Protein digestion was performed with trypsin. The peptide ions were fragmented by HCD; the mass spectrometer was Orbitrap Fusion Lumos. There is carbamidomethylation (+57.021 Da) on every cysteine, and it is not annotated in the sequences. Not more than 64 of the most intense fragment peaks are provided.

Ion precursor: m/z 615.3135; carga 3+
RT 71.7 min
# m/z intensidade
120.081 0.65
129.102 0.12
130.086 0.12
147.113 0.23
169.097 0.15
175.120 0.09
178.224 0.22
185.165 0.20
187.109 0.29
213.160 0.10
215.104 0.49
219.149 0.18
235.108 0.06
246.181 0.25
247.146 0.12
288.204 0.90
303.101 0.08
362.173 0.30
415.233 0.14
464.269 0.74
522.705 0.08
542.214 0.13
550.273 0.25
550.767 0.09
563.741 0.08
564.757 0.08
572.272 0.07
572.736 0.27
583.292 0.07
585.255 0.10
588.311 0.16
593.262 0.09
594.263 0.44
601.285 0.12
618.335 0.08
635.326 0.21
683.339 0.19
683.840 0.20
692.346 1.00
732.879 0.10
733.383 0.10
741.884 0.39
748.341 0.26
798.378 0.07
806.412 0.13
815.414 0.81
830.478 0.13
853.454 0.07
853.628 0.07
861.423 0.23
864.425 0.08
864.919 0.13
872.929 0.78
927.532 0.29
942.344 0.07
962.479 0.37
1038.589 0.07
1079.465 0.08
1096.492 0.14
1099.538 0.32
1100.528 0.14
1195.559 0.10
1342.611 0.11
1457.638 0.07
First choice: VDFVNGLHTLCGAGDIR [99%]
Modified residues: only the fixed ones; Calculated mass: 1842.9047 Da; Matched intensity: 60%; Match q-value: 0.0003; Observed mass: 1842.919 Da
Ion assignments:
  175.12 y(1)
  288.20 y(2)
  588.31 y(6)
  748.34 y(7)
  861.42 y(8)
  962.48 y(9)
  1099.54 y(10)
  550.27 y(10)++
  635.33 y(12)++
  692.35 y(13)++
  741.88 y(14)++
  815.41 y(15)++
  872.93 y(16)++
  215.10 b(2)
  362.17 b(3)
  683.34 y(13)-H2O++
  732.88 y(14)-H2O++
  806.41 y(15)-H2O++
  683.84 b(13)-H2O++
  187.11 a(2)
  219.15 internal FV-CO
  247.15 internal FV
  120.08 imm(F)
  733.38 y(14)-H2O++ isotope